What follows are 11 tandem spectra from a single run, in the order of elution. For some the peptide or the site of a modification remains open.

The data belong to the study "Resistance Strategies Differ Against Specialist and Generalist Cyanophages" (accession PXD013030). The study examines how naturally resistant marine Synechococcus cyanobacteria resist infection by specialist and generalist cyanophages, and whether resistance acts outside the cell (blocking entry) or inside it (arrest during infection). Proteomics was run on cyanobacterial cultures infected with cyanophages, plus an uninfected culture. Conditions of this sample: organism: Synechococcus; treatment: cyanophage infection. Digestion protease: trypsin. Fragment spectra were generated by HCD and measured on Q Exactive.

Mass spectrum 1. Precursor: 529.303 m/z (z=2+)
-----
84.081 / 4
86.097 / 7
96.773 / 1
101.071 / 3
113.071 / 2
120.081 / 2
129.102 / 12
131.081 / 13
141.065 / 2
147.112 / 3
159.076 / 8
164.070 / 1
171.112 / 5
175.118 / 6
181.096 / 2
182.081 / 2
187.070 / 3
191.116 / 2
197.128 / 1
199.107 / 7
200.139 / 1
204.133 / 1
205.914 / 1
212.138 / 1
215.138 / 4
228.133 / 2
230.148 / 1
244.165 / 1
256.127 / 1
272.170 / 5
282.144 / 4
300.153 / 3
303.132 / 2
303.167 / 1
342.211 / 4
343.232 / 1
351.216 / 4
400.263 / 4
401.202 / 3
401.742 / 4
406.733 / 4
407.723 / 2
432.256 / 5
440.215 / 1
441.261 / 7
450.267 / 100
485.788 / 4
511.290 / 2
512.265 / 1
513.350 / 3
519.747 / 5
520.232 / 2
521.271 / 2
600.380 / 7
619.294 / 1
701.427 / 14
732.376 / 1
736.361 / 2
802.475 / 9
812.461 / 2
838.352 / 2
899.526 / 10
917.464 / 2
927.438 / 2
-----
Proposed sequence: SAPTTSLKPR
P(correct): 0.99
Calculated mass: 1056.5928 Da
Bond coverage: 9 of 9
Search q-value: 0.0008
Cleavage: one end was not made by the enzyme
Peak labels: 175.118 y_1 | 272.170 y_2 | 400.263 y_3 | 513.350 y_4 | 600.380 y_5 | 701.427 y_6 | 351.216 y_6++ | 802.475 y_7 | 401.742 y_7++ | 899.526 y_8 | 450.267 y_8++ | 485.788 y_9++ | 159.076 b_2 | 256.127 b_3 | 342.211 y_6-H2O++ | 441.261 y_8-H2O++ | 141.065 b_2-H2O | 440.215 b_5-H2O | 131.081 a_2 | 228.133 a_3 | 171.112 int. PT-CO | 181.096 int. PT-H2O | 199.107 int. PT | 282.144 int. PTT-H2O | 300.153 int. PTT | 84.081 imm K-NH3 | 86.097 imm L/I

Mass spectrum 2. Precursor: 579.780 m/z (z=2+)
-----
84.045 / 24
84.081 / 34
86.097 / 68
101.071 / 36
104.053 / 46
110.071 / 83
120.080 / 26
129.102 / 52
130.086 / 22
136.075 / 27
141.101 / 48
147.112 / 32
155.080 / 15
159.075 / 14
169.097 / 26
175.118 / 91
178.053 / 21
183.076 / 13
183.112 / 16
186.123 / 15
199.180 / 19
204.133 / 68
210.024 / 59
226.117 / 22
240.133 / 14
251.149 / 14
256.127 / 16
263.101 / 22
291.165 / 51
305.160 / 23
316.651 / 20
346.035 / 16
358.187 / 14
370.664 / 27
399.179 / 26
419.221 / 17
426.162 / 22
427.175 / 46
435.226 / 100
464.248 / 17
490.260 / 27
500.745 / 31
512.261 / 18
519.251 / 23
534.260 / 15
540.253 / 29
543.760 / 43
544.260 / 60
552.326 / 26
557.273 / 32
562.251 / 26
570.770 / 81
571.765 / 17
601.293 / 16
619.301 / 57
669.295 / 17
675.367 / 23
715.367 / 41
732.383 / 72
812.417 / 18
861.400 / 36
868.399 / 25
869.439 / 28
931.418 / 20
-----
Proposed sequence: none found

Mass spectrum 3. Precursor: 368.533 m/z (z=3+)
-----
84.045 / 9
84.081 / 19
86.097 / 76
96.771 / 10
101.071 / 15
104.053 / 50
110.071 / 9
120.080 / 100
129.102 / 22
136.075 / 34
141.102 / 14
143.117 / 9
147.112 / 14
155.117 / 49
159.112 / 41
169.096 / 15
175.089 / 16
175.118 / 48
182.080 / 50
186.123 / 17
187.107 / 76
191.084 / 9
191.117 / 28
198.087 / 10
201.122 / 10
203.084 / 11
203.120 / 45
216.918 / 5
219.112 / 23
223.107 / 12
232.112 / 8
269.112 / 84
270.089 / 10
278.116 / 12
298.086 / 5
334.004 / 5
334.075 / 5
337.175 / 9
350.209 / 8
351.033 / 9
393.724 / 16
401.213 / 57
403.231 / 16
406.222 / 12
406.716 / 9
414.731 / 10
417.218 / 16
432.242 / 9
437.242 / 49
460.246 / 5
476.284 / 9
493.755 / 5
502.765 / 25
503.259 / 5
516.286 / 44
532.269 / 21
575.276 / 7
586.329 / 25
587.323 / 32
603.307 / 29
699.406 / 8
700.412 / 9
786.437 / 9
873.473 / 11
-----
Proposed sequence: VMSSLK(+57.02)PER
P(correct): 0.75
Not ruled out: anything else, 0.25
Peak labels: 175.118 y_1 | 401.213 y_3 | 586.329 y_4 | 699.406 y_5 | 350.209 y_5++ | 786.437 y_6 | 393.724 y_6++ | 873.473 y_7 | 437.242 y_7++ | 502.765 y_8++ | 493.755 y_8-H2O++ | 203.120 a_2 | 84.045 imm E-H2O | 86.097 imm L/I | 104.053 imm M

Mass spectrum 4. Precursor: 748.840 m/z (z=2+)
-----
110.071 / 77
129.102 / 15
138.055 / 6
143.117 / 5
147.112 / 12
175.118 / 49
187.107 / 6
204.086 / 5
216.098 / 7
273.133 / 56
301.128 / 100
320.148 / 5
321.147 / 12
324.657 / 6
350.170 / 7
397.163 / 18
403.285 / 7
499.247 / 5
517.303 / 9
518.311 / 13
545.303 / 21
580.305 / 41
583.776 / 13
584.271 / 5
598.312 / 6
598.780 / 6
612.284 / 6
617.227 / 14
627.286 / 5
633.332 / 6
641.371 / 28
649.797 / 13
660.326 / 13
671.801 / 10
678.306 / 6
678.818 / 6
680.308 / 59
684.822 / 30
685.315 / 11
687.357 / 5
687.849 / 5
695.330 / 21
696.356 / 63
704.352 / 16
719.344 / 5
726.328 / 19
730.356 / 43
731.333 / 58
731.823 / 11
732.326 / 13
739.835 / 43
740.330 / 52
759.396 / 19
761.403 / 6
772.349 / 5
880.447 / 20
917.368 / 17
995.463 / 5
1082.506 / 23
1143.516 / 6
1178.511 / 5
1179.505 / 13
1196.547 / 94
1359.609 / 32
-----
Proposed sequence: HYNSDK(+57.02)DLYER
P(correct): 0.75
Not ruled out: anything else, 0.25
Peak labels: 175.118 y_1 | 580.305 y_4 | 695.330 y_5 | 880.447 y_6 | 1082.506 y_8 | 1196.547 y_9 | 598.780 y_9++ | 1359.609 y_10 | 680.308 y_10++ | 301.128 b_2 | 617.227 b_5 | 917.368 b_7 | 678.306 y_5-NH3 | 671.801 y_10-NH3++ | 397.163 b_3-H2O | 273.133 a_2 | 739.835 precursor-H2O++ | 740.330 precursor-NH3++ | 110.071 imm H

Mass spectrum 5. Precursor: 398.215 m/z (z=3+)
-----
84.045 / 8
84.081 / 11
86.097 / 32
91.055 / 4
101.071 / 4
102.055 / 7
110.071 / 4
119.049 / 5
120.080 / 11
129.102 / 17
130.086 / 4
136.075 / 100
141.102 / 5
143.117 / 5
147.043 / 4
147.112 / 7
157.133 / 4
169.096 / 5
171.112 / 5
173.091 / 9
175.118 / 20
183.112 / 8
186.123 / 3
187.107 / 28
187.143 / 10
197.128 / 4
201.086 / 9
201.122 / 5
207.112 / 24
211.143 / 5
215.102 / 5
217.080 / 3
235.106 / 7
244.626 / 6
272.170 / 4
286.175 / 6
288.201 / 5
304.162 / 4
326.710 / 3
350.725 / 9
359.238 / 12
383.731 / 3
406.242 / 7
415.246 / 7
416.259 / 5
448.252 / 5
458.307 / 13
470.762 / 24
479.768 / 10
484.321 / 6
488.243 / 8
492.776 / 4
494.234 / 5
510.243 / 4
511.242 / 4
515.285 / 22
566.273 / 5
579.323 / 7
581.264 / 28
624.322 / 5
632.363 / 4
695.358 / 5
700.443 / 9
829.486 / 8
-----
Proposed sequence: YAEEGK(+57.02)VALR
P(correct): 0.75
Not ruled out: anything else, 0.25
Peak labels: 175.118 y_1 | 288.201 y_2 | 359.238 y_3 | 458.307 y_4 | 700.443 y_6 | 350.725 y_6++ | 829.486 y_7 | 415.246 y_7++ | 479.768 y_8++ | 515.285 y_9++ | 235.106 b_2 | 406.242 y_7-H2O++ | 470.762 y_8-H2O++ | 207.112 a_2 | 143.117 int. VA-CO | 171.112 int. VA | 173.091 int. AE-CO | 201.086 int. AE | 84.045 imm E-H2O | 86.097 imm L/I | 102.055 imm E | 136.075 imm Y

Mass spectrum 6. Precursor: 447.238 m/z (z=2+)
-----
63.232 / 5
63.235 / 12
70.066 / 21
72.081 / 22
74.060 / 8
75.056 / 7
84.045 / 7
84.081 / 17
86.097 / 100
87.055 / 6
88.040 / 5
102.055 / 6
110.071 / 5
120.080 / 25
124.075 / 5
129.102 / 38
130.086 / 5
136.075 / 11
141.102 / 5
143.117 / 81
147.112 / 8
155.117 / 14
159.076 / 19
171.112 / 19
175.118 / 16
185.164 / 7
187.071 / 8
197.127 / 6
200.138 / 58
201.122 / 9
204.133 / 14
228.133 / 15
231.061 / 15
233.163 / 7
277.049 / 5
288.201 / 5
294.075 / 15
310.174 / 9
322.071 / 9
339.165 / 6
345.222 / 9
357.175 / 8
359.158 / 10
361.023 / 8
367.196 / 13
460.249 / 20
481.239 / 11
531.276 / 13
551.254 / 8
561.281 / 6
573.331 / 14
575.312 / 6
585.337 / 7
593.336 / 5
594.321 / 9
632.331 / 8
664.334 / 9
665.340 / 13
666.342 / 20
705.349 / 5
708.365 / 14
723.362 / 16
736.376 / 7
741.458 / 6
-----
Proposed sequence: unidentified

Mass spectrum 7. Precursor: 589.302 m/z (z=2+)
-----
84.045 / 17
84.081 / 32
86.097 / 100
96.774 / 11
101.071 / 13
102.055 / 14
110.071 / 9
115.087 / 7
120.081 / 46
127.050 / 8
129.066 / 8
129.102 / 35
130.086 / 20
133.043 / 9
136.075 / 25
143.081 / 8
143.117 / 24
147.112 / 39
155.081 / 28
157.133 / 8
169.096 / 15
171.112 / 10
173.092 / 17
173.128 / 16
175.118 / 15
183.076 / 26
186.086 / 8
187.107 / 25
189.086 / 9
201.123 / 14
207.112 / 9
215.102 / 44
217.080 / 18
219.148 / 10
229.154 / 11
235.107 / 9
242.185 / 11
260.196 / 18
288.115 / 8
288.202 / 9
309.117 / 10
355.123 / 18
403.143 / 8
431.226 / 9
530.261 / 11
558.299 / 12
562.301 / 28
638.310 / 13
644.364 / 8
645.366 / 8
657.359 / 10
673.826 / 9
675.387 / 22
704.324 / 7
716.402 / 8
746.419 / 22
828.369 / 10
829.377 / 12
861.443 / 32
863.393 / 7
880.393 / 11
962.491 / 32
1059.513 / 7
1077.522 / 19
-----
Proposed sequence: VDTDAIC(+57.02)AAIK at M+1
P(correct): 0.99
Calculated mass: 1175.5856 Da
Bond coverage: 8 of 10
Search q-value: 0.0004
Peak labels: 147.112 y_1 | 260.196 y_2 | 562.301 y_5 | 675.387 y_6 | 746.419 y_7 | 861.443 y_8 | 431.226 y_8++ | 962.491 y_9 | 1077.522 y_10 | 215.102 b_2 | 129.102 y_1-H2O | 130.086 y_1-NH3 | 242.185 y_2-H2O | 1059.513 y_10-H2O | 530.261 y_10-H2O++ | 187.107 a_2 | 403.143 int. DTDA | 84.081 imm K-NH3 | 86.097 imm L/I | 133.043 imm C(cam)

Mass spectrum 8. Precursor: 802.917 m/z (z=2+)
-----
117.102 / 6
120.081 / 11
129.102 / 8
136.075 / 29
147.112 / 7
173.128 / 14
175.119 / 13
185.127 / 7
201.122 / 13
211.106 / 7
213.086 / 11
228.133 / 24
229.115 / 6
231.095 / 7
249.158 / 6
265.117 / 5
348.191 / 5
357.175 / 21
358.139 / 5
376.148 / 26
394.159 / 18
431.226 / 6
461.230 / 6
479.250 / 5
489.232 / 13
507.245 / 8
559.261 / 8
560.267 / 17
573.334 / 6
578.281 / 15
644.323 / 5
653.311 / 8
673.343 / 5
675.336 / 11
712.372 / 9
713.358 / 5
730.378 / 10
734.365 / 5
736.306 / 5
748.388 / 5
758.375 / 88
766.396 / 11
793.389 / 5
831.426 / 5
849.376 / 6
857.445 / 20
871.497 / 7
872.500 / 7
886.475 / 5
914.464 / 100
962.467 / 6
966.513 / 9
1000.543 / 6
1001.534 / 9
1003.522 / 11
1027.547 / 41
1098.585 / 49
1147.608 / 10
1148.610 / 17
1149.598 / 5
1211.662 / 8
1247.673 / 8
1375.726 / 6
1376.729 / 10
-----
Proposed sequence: ETYIALGVPT(+27.99)QSAAR
P(correct): 0.75
Not ruled out: ETYIALGVPTQS(+27.99)AAR, 0.15; anything else, 0.10
Same sequence; the site is what is uncertain.
Peak labels, assuming the first: 175.119 y_1 | 758.375 y_7 | 857.445 y_8 | 914.464 y_9 | 1027.547 y_10 | 1098.585 y_11 | 1211.662 y_12 | 231.095 b_2 | 394.159 b_3 | 507.245 b_4 | 578.281 b_5 | 748.388 b_7 | 213.086 b_2-H2O | 376.148 b_3-H2O | 489.232 b_4-H2O | 560.267 b_5-H2O | 673.343 b_6-H2O | 730.378 b_7-H2O | 479.250 a_4 | 185.127 int. IA | 265.117 int. TY | 348.191 int. YIA | 136.075 imm Y

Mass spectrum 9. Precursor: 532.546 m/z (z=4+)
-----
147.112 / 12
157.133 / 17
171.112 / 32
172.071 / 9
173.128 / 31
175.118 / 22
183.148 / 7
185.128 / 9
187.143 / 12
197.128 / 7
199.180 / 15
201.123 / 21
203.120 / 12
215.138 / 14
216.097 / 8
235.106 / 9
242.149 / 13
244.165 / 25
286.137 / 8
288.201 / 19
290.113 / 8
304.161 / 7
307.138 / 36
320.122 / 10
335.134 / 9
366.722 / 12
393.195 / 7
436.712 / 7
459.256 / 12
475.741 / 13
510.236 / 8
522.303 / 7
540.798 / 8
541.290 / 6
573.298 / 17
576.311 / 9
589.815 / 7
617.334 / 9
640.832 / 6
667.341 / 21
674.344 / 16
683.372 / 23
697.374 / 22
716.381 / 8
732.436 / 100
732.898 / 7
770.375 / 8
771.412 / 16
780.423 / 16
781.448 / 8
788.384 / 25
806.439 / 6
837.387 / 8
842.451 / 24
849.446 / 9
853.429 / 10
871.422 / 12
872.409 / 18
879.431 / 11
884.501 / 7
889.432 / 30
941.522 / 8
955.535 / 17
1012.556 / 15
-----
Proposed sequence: AVAIMK(+57.02)AAAGALITNTNSQPK
P(correct): 0.60
Not ruled out: AVAIM(+57.02)KAAAGALITNTNSQPK, 0.10; anything else, 0.30
Same sequence; the site is what is uncertain.
Peak labels, assuming the first: 147.112 y_1 | 244.165 y_2 | 459.256 y_4 | 573.298 y_5 | 674.344 y_6 | 788.384 y_7 | 889.432 y_8 | 171.112 b_2 | 242.149 b_3 | 884.501 b_9 | 941.522 b_10 | 1012.556 b_11 | 770.375 y_7-H2O | 871.422 y_8-H2O | 872.409 y_8-NH3 | 436.712 y_8-NH3++

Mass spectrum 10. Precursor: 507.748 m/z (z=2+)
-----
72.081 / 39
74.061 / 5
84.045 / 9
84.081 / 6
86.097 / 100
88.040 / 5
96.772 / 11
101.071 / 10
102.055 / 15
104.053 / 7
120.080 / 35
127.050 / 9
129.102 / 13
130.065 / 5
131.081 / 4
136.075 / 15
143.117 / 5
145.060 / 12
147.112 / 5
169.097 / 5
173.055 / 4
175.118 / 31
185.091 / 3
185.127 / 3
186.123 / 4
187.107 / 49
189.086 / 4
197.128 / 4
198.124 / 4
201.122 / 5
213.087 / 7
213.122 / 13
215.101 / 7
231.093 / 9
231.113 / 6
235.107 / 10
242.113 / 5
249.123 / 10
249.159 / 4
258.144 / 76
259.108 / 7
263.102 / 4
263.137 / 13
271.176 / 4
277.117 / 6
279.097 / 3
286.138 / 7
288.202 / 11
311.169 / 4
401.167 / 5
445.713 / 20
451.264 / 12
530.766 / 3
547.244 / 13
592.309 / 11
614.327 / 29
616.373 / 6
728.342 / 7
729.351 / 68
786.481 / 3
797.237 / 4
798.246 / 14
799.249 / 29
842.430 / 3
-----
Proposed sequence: (+57.02)-DLDYYLR
P(correct): 0.70
Not ruled out: D(+57.02)LDYYLR, 0.20
Same sequence; the site is what is uncertain.
Peak labels, assuming the first: 175.118 y_1 | 288.202 y_2 | 451.264 y_3 | 614.327 y_4 | 729.351 y_5 | 842.430 y_6 | 173.055 b_1 | 286.138 b_2 | 401.167 b_3 | 271.176 y_2-NH3 | 145.060 a_1 | 258.144 a_2 | 279.097 int. DY | 86.097 imm L/I | 88.040 imm D | 136.075 imm Y

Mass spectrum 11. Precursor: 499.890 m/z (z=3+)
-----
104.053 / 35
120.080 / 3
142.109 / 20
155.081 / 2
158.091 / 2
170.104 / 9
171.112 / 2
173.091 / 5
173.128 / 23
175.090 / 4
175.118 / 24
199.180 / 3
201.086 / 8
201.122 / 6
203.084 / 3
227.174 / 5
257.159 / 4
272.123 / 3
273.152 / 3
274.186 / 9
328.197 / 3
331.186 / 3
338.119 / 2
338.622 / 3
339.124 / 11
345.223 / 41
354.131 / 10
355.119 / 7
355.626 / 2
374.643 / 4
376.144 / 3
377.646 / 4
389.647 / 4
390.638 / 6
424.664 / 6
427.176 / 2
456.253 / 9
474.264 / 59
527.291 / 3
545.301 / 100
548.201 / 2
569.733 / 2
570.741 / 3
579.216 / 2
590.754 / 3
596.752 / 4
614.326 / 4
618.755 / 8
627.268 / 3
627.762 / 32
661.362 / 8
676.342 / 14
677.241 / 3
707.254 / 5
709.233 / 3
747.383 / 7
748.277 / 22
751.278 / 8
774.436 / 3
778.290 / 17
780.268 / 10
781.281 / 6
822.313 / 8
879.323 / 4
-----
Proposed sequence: SLGTPLEAMAEAVR + an iron(III) ion in place of three protons (+52.911 Da) (site open)
P(correct): 0.90
Peak labels: 175.118 y_1 | 274.186 y_2 | 345.223 y_3 | 474.264 y_4 | 545.301 y_5 | 273.152 y_5++ | 676.342 y_6 | 747.383 y_7 | 201.122 b_2 | 751.278 b_7 | 822.313 b_8 | 158.091 y_1-NH3 | 257.159 y_2-NH3 | 328.197 y_3-NH3 | 456.253 y_4-H2O | 527.291 y_5-H2O | 173.128 a_2 | 171.112 int. LG | 173.091 int. AE-CO | 175.090 int. AM-CO | 201.086 int. AE | 203.084 int. AM | 272.123 int. AEA | 104.053 imm M